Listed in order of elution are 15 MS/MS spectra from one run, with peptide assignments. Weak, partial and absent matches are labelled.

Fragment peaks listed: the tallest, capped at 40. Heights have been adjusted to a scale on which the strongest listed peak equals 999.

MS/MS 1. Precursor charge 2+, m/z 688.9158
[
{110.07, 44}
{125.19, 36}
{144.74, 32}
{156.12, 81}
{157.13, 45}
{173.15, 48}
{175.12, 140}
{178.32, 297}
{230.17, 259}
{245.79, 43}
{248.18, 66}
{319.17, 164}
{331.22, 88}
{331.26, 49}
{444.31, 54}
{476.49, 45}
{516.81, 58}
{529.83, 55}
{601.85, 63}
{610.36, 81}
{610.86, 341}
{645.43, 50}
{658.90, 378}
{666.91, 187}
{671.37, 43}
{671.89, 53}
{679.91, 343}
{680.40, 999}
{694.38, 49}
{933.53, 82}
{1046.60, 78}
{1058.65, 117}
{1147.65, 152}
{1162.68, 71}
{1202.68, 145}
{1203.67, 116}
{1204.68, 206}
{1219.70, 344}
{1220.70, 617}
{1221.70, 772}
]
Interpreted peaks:
* 175.12 = y_1
* 230.17 = intact tag
* 319.17 = y_3
* 331.22 = b_1
* 444.31 = b_2
* 529.83 = b_5²⁺
* 601.85 = b_7²⁺
* 679.91 = precursor-H2O²⁺
* 680.40 = precursor-NH3²⁺
* 933.53 = y_6
* 1046.60 = y_7
* 1058.65 = b_5
Peptide: [TMT6plex]-TIK[TMT6plex]QESGR
Confidence in the match: 0.90

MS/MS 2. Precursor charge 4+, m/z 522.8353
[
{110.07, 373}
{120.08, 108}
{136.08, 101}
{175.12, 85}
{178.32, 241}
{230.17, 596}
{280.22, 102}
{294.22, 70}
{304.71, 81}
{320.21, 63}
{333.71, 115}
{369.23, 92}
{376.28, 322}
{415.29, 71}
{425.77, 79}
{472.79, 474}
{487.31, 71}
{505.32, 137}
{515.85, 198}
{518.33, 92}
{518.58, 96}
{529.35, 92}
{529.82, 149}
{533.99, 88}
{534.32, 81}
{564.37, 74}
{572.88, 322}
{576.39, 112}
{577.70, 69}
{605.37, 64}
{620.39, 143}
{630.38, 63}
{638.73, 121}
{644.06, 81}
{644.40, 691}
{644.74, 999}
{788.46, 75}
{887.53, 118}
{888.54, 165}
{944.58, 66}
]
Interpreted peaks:
* 230.17 = intact tag
* 294.22 = b_1²⁺
* 376.28 = y_1
* 415.29 = b_3²⁺
* 472.79 = b_4²⁺
* 515.85 = y_5²⁺
* 518.33 = precursor-H2O⁴⁺
* 518.58 = precursor-NH3⁴⁺
* 529.82 = b_5²⁺
* 533.99 = b_8³⁺
* 564.37 = y_6-NH3²⁺
* 572.88 = y_6²⁺
* 576.39 = y_3
* 630.38 = y_7²⁺
* 944.58 = b_4
Peptide: [TMT6plex]-K[TMT6plex]LEDNPK[TMT6plex]SLK[TMT6plex]
Confidence in the match: 0.99

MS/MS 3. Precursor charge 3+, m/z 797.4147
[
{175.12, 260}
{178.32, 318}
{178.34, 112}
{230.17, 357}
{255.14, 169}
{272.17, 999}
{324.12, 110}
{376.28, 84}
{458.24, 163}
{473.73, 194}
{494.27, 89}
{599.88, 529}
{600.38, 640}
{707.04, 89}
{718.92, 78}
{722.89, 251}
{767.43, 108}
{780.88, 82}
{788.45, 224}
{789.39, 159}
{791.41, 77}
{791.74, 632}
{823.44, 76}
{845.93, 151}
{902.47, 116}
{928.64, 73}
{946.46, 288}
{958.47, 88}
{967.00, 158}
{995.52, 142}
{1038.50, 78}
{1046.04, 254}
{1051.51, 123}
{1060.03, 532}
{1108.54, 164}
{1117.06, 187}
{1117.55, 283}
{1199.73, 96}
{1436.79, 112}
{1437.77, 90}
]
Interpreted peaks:
* 175.12 = y_1
* 230.17 = intact tag
* 255.14 = y_2-NH3
* 272.17 = y_2
* 458.24 = y_4
* 473.73 = b_6²⁺
* 722.89 = y_10²⁺
* 780.88 = b_9-NH3²⁺
* 789.39 = b_9²⁺
* 791.41 = precursor-H2O³⁺
* 791.74 = precursor-NH3³⁺
* 845.93 = b_10²⁺
* 902.47 = b_11²⁺
* 946.46 = b_6
* 967.00 = b_12²⁺
* 995.52 = b_13²⁺
* 1051.51 = b_14-NH3²⁺
* 1060.03 = b_14²⁺
Peptide: [TMT6plex]-GREC[Carbamidomethyl]VDK[TMT6plex]C[Carbamidomethyl]NLLEGEPR
Confidence in the match: 0.99

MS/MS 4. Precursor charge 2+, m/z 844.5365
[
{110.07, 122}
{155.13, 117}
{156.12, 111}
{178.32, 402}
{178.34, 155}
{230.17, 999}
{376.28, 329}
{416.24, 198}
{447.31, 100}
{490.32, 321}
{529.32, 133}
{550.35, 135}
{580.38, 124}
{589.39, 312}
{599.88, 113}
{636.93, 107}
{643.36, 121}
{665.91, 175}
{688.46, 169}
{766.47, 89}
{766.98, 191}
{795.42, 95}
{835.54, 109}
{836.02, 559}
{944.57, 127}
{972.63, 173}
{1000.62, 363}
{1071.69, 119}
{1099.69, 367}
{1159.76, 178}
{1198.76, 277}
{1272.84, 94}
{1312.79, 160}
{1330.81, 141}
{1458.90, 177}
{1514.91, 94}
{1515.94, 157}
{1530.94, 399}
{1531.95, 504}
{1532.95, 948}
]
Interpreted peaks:
* 230.17 = intact tag
* 376.28 = y_1
* 416.24 = b_2
* 490.32 = y_2
* 529.32 = b_3
* 550.35 = b_6²⁺
* 580.38 = y_6²⁺
* 589.39 = y_3
* 599.88 = b_7²⁺
* 636.93 = y_7²⁺
* 643.36 = b_4
* 688.46 = y_4
* 835.54 = precursor-H2O²⁺
* 836.02 = precursor-NH3²⁺
* 972.63 = a_5
* 1000.62 = b_5
* 1071.69 = a_6
* 1099.69 = b_6
* 1159.76 = y_6
* 1198.76 = b_7
* 1272.84 = y_7
* 1312.79 = b_8
Peptide: [TMT6plex]-GEINK[TMT6plex]VVNK[TMT6plex]
Confidence in the match: 0.99

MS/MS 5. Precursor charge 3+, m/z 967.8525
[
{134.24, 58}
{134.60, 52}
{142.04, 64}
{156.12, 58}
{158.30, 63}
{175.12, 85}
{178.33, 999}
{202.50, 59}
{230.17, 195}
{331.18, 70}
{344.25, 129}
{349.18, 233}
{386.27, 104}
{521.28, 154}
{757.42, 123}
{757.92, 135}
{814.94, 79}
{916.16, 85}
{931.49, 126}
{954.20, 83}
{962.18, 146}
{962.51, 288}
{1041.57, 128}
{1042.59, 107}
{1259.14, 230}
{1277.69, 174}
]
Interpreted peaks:
* 175.12 = y_1
* 230.17 = intact tag
* 331.18 = y_3-H2O
* 349.18 = y_3
* 386.27 = b_1
* 521.28 = y_7²⁺
* 757.42 = y_9²⁺
* 757.92 = y_9²⁺ iso1
* 814.94 = y_10²⁺
* 962.18 = precursor-NH3³⁺
* 962.51 = precursor-NH3³⁺ iso1
Peptide: [TMT6plex]-RPLLAFAC[Carbamidomethyl]DDK[TMT6plex]DGK[TMT6plex]YDSSR
Confidence in the match: 0.90

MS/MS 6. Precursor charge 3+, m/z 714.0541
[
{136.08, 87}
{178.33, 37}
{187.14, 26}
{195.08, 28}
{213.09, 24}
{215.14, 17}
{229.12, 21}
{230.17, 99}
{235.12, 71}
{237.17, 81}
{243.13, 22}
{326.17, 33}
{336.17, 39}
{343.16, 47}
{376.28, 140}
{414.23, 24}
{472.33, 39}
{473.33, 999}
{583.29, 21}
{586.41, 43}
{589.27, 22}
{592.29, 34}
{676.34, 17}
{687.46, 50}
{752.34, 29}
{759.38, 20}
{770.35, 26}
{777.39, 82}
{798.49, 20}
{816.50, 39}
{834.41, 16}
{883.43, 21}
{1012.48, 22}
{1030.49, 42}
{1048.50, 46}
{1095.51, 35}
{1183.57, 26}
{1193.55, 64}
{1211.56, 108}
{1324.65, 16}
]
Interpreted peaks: no assignments
Peptide: not identified

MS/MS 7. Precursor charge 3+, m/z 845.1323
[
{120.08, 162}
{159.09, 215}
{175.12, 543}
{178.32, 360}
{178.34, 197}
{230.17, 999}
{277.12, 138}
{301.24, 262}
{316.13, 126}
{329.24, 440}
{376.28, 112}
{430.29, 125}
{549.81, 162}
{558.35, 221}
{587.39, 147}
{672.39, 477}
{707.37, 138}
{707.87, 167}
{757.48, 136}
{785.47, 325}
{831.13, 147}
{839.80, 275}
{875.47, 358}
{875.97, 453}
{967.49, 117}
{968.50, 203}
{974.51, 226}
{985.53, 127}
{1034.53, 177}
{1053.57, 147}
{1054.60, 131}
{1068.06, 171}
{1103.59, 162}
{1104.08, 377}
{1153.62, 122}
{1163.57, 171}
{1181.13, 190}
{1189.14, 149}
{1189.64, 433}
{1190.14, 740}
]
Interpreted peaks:
* 175.12 = y_1
* 230.17 = intact tag
* 301.24 = a_1
* 329.24 = b_1
* 430.29 = b_2
* 558.35 = b_3
* 587.39 = y_5
* 672.39 = b_4
* 757.48 = a_5
* 785.47 = b_5
* 1034.53 = y_9
* 1163.57 = y_10
Peptide: [TMT6plex]-VTQNLPMK[TMT6plex]EGC[Carbamidomethyl]TEVSLLR
Confidence in the match: 0.99

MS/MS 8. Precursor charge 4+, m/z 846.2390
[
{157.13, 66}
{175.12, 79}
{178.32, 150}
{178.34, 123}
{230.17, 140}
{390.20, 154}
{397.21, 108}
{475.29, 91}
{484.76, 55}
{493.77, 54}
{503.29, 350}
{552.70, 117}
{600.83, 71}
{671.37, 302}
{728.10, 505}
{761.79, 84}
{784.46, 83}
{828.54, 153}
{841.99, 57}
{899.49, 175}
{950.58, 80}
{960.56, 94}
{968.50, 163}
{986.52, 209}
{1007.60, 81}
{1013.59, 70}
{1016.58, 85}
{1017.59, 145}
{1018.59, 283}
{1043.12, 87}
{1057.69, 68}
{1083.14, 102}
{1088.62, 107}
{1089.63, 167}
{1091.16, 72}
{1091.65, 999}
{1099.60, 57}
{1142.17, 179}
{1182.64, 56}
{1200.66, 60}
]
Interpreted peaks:
* 175.12 = y_1
* 230.17 = intact tag
* 390.20 = b_1
* 397.21 = int PALD
* 475.29 = a_2
* 503.29 = b_2
* 552.70 = y_10³⁺
* 671.37 = b_4
* 728.10 = y_15³⁺
* 761.79 = y_16³⁺
* 784.46 = b_5
* 828.54 = y_10²⁺
* 841.99 = precursor-NH3⁴⁺
* 899.49 = b_6
* 950.58 = y_12²⁺
* 960.56 = y_22³⁺
* 968.50 = b_7-H2O
* 986.52 = b_7
* 1007.60 = y_13²⁺
* 1043.12 = y_14²⁺
* 1057.69 = y_7
* 1083.14 = y_15-NH3²⁺
* 1091.65 = y_15²⁺
* 1099.60 = b_8
* 1142.17 = y_16²⁺
* 1182.64 = b_9-H2O
* 1200.66 = b_9
Peptide: [TMT6plex]-C[Carbamidomethyl]IPALDSLTPANEDQK[TMT6plex]IGIEIIK[TMT6plex]R
Confidence in the match: 0.99

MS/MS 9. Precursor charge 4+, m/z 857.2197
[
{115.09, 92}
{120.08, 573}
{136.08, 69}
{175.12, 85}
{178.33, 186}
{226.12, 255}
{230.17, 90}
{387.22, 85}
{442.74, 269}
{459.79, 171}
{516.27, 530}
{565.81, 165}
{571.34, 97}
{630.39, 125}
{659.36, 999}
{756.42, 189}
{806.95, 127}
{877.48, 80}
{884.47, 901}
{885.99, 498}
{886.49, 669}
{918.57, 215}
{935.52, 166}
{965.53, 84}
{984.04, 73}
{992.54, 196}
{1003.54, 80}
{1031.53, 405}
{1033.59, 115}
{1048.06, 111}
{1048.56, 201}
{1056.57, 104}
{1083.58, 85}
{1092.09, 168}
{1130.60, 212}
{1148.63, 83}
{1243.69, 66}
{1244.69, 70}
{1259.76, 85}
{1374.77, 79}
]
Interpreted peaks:
* 120.08 = immonium F
* 175.12 = y_1
* 226.12 = int PQ
* 230.17 = intact tag
* 459.79 = y_5²⁺
* 630.39 = y_8²⁺
* 659.36 = b_4
* 806.95 = y_11²⁺
* 884.47 = b_6
* 885.99 = y_13²⁺
* 886.49 = y_13²⁺ iso1
* 918.57 = y_5
* 935.52 = y_14²⁺
* 984.04 = y_15-NH3²⁺
* 992.54 = y_15²⁺
* 1003.54 = a_7
* 1031.53 = b_7
* 1048.06 = y_16-NH3²⁺
* 1048.56 = y_16-NH3²⁺ iso1
* 1056.57 = y_16²⁺
* 1083.58 = y_17-NH3²⁺
* 1092.09 = y_17²⁺
* 1130.60 = b_8
* 1148.63 = y_18²⁺
* 1243.69 = b_9
* 1244.69 = b_9 iso1
* 1259.76 = y_8
Peptide: [TMT6plex]-LNSDPQFVLAQNVGTTHDLLDIC[Carbamidomethyl]LK[TMT6plex]R
Confidence in the match: 0.99

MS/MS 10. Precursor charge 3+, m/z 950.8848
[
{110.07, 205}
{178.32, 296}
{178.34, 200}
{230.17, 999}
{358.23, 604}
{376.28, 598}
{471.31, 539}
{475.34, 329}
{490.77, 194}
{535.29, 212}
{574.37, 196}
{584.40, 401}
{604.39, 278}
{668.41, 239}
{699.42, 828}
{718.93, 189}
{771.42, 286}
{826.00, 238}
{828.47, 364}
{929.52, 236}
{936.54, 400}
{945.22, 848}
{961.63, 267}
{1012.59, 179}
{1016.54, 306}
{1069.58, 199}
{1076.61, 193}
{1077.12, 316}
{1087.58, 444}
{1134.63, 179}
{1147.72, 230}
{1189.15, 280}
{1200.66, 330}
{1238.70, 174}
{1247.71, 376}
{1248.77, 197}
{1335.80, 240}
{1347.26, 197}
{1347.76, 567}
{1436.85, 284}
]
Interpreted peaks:
* 230.17 = intact tag
* 358.23 = b_1
* 376.28 = y_1
* 471.31 = b_2
* 475.34 = y_2
* 574.37 = y_5²⁺
* 584.40 = b_3
* 604.39 = y_3
* 668.41 = y_7²⁺
* 699.42 = b_4
* 718.93 = y_8²⁺
* 826.00 = y_10²⁺
* 828.47 = b_5
* 929.52 = b_6
* 945.22 = precursor-NH3³⁺
* 1016.54 = b_7
* 1069.58 = b_8-H2O
* 1076.61 = y_15²⁺
* 1077.12 = y_15²⁺ iso1
* 1087.58 = b_8
* 1147.72 = y_5
* 1200.66 = b_9
* 1238.70 = y_18-NH3²⁺
* 1248.77 = y_6
* 1335.80 = y_7
* 1436.85 = y_8
Peptide: [TMT6plex]-QLLDETSAITLTSTWK[TMT6plex]EVK[TMT6plex]
Confidence in the match: 0.99

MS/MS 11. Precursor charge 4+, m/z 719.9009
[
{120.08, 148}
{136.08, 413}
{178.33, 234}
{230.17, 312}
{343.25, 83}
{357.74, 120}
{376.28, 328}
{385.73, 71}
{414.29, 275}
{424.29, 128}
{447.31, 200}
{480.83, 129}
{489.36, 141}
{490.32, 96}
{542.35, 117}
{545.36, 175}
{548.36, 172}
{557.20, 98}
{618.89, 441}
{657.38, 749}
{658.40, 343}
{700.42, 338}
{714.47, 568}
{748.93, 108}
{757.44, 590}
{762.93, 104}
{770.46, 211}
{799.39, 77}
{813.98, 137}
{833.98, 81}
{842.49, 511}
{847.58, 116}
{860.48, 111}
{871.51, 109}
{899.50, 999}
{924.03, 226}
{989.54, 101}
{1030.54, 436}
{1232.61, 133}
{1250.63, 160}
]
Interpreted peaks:
* 120.08 = immonium F
* 136.08 = immonium Y
* 230.17 = intact tag
* 343.25 = b_1
* 376.28 = y_1
* 414.29 = b_2
* 424.29 = y_3²⁺
* 480.83 = y_4²⁺
* 490.32 = y_2
* 542.35 = b_3
* 545.36 = y_5²⁺
* 618.89 = y_6²⁺
* 657.38 = b_4
* 700.42 = y_7²⁺
* 748.93 = y_8-NH3²⁺
* 757.44 = y_8²⁺
* 770.46 = b_5
* 813.98 = y_9²⁺
* 833.98 = y_10-NH3²⁺
* 842.49 = y_10²⁺
* 847.58 = y_3
* 871.51 = a_6
* 899.50 = b_6
* 924.03 = y_11²⁺
* 989.54 = y_12²⁺
* 1030.54 = b_7
* 1232.61 = b_9-H2O
* 1250.63 = b_9
Peptide: [TMT6plex]-IAQDLEMYGINYFEIK[TMT6plex]NK[TMT6plex]
Confidence in the match: 0.99

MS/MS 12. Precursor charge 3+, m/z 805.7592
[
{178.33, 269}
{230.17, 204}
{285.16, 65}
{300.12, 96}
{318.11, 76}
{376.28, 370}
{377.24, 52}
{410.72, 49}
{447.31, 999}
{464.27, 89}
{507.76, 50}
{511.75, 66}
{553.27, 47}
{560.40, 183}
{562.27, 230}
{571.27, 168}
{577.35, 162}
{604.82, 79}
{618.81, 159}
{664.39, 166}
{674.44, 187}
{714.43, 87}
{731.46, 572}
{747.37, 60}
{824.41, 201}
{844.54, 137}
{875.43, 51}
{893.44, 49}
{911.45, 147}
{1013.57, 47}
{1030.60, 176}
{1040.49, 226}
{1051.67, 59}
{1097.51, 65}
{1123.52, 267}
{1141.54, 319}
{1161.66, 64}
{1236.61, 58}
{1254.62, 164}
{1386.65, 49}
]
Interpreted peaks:
* 230.17 = intact tag
* 285.16 = int LGN
* 318.11 = int MGE
* 376.28 = y_1
* 377.24 = b_1
* 447.31 = y_2
* 464.27 = b_2
* 560.40 = y_3
* 577.35 = b_3
* 664.39 = b_4
* 674.44 = y_4
* 714.43 = y_5-NH3
* 731.46 = y_5
* 824.41 = b_5
* 844.54 = y_6
* 893.44 = b_6-H2O
* 911.45 = b_6
* 1013.57 = y_8-NH3
* 1030.60 = y_8
* 1040.49 = b_7
* 1123.52 = b_8-H2O
* 1141.54 = b_8
* 1161.66 = y_9
* 1236.61 = b_9-H2O
* 1254.62 = b_9
Peptide: [TMT6plex]-FSLSC[Carbamidomethyl]SETLMGELGNIAK[TMT6plex]
Confidence in the match: 0.99

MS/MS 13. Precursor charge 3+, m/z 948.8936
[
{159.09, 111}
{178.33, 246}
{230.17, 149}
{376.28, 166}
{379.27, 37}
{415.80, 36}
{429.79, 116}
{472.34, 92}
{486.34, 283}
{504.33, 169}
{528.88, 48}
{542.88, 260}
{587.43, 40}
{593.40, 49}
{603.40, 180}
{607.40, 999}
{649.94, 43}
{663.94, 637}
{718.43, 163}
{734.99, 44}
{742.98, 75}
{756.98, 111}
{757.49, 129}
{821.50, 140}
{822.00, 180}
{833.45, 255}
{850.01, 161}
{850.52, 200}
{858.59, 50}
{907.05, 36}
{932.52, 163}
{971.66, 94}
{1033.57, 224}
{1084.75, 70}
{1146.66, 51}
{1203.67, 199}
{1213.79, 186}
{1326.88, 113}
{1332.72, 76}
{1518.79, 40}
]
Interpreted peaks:
* 159.09 = immonium W
* 230.17 = intact tag
* 376.28 = y_1
* 379.27 = b_3²⁺
* 429.79 = b_4²⁺
* 486.34 = b_5²⁺
* 504.33 = y_2
* 542.88 = b_6²⁺
* 587.43 = b_1
* 603.40 = y_3
* 607.40 = b_7²⁺
* 663.94 = b_8²⁺
* 718.43 = y_4
* 756.98 = b_9²⁺
* 757.49 = b_9²⁺ iso1
* 821.50 = b_10²⁺
* 822.00 = b_10²⁺ iso1
* 833.45 = y_5
* 850.01 = b_11²⁺
* 850.52 = b_11²⁺ iso1
* 858.59 = b_4
* 932.52 = y_6
* 971.66 = b_5
* 1033.57 = y_7
* 1084.75 = b_6
* 1146.66 = y_8
* 1203.67 = y_9
* 1213.79 = b_7
* 1326.88 = b_8
* 1332.72 = y_10
* 1518.79 = y_11
Peptide: [TMT6plex]-K[TMT6plex]GLTLIELWEGLTVDDVQK[TMT6plex]
Confidence in the match: 0.99

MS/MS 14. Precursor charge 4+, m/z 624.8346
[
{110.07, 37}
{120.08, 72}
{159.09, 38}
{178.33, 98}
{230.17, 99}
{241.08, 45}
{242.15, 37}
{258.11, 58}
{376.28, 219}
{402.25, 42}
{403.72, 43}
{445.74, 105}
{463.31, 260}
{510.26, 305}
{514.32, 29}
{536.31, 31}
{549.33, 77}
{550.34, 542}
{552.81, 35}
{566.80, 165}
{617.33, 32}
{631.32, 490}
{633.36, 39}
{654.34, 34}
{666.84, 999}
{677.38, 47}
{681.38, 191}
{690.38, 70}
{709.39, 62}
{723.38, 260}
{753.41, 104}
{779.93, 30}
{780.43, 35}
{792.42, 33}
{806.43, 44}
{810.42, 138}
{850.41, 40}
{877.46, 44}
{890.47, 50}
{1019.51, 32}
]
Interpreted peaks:
* 110.07 = immonium H
* 120.08 = immonium F
* 230.17 = intact tag
* 242.15 = int LQ
* 258.11 = int QE
* 376.28 = y_1
* 445.74 = b_5²⁺
* 463.31 = y_2
* 510.26 = b_6²⁺
* 550.34 = y_3
* 566.80 = b_7²⁺
* 631.32 = b_8²⁺
* 654.34 = b_3
* 666.84 = b_9²⁺
* 681.38 = y_4
* 723.38 = b_10²⁺
* 753.41 = b_4
* 779.93 = b_11²⁺
* 780.43 = b_11²⁺ iso1
* 792.42 = y_5-H2O
* 810.42 = y_5
* 890.47 = b_5
* 1019.51 = b_6
Peptide: [TMT6plex]-YFNVHELEALLQEMSSK[TMT6plex]
Confidence in the match: 0.99

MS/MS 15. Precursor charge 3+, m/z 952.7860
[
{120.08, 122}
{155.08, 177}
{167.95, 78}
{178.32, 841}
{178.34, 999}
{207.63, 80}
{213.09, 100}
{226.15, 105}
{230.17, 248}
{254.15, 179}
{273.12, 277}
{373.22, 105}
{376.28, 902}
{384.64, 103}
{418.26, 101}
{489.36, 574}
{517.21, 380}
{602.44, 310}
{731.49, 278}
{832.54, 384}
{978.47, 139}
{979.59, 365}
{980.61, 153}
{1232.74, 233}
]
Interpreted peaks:
* 120.08 = immonium F
* 155.08 = int PG
* 213.09 = int DP
* 230.17 = intact tag
* 254.15 = int PGV
* 273.12 = int TGN
* 376.28 = y_1
* 489.36 = y_2
* 517.21 = b_5
* 602.44 = y_3
* 731.49 = y_4
* 832.54 = y_5
* 1232.74 = y_9
Peptide: [Acetyl]-MTGNAGEWC[Carbamidomethyl]LMESDPGVFTELIK[TMT6plex]
Confidence in the match: 0.90

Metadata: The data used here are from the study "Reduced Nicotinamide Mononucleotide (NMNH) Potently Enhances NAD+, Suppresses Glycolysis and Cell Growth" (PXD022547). The biological material was derived from Homo sapiens. For digestion, trypsin was used. Spectra from Orbitrap Fusion Lumos, fragmentation method HCD.